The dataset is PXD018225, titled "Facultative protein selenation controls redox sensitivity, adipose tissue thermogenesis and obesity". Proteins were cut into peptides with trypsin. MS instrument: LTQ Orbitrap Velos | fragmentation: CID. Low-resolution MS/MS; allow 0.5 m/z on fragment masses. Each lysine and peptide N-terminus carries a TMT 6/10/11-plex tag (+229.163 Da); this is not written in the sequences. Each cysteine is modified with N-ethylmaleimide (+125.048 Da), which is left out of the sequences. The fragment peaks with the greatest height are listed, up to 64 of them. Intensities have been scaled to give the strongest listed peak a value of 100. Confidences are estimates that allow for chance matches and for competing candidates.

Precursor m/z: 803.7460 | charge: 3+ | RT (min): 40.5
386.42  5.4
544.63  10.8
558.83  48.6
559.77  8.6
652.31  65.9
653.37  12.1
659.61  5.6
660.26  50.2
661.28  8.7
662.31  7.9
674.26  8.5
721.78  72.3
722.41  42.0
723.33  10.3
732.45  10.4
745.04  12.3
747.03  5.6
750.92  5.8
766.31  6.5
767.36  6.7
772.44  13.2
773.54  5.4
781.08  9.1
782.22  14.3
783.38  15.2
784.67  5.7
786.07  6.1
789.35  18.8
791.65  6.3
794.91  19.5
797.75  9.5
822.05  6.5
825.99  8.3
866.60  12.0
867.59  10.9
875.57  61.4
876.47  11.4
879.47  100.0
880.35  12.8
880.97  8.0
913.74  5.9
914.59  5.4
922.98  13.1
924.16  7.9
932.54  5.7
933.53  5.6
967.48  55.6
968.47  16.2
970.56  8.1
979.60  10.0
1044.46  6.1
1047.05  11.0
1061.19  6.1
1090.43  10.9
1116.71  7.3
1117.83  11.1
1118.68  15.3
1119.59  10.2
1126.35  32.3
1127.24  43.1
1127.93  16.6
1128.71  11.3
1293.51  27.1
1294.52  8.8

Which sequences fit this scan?
SCDVKPNDTVDSLYNR (0.99)

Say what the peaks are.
{"652.31": "y5", "767.36": "y6", "967.48": "y8", "1293.51": "y11", "825.99": "y12^2", "875.57": "y13^2", "1047.05": "y15^2", "660.26": "b3", "1116.71": "b5", "558.83": "b5^2", "721.78": "b8^2", "772.44": "b9^2", "822.05": "b10^2", "879.47": "b11^2", "922.98": "b12^2", "979.60": "b13^2", "1061.19": "b14^2", "970.56": "b13-H2O^2", "866.60": "y13-H2O^2 or y7", "797.75": "precursor-H2O^3", "653.37": "y5 13C", "661.28": "b3 13C", "968.47": "y8 13C", "1294.52": "y11 13C"}

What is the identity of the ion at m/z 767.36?
m/z 767.36: y6, the last 6 residues (DSLYNR), charge 1+.

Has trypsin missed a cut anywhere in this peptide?
Missed cleavages: none.